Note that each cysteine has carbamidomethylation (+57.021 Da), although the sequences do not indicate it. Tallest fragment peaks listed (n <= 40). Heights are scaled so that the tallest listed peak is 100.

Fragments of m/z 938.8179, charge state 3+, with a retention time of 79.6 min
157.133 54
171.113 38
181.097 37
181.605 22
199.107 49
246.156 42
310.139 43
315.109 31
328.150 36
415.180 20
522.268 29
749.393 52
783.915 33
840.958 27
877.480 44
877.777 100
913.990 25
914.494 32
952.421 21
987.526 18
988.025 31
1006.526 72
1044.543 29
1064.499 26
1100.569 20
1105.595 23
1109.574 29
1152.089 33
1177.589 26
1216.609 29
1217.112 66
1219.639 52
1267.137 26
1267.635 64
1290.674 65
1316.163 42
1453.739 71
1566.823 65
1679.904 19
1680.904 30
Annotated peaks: 246.156 -> y2; 522.268 -> y4; 749.393 -> y6; 877.480 -> y7; 1006.526 -> y8; 1105.595 -> y9; 1219.639 -> y10; 1290.674 -> y11; 1453.739 -> y12; 1566.823 -> y13; 783.915 -> y13^2; 1679.904 -> y14; 913.990 -> y15^2; 987.526 -> y16^2; 1044.543 -> y17^2; 1152.089 -> y19^2; 1216.609 -> y20^2; 1267.137 -> y21^2; 157.133 -> a2; 171.113 -> int. PT-CO; 181.097 -> int. PT-H2O; 199.107 -> int. PT; 310.139 -> int. PTE-H2O; 328.150 -> int. PTE; 415.180 -> int. PTES; 914.494 -> y15^2+i; 988.025 -> y16^2+i; 1217.112 -> y20^2+i; 1267.635 -> y21^2+i; 1680.904 -> y14+i
Candidate: ALPTESQNFFILYANVEKNIFEAR (high)
PTMs: none; Formula: C130H196N32O38; Theoretical neutral mass: 2813.4388 Da; Mass error: -2.5 ppm; Taxon: Drosophila melanogaster; Residues whose order the peaks leave open: A1-P3, S6-Q7, N19-I20, F21-E22, A23-R24

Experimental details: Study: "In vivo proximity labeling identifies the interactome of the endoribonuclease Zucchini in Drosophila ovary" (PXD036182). The biological source of the sample is Drosophila melanogaster. Sample conditions: material: ovary; extract: streptavidin-enriched biotinylated peptides. Digestion protease: trypsin. Acquisition: HCD on Orbitrap Eclipse.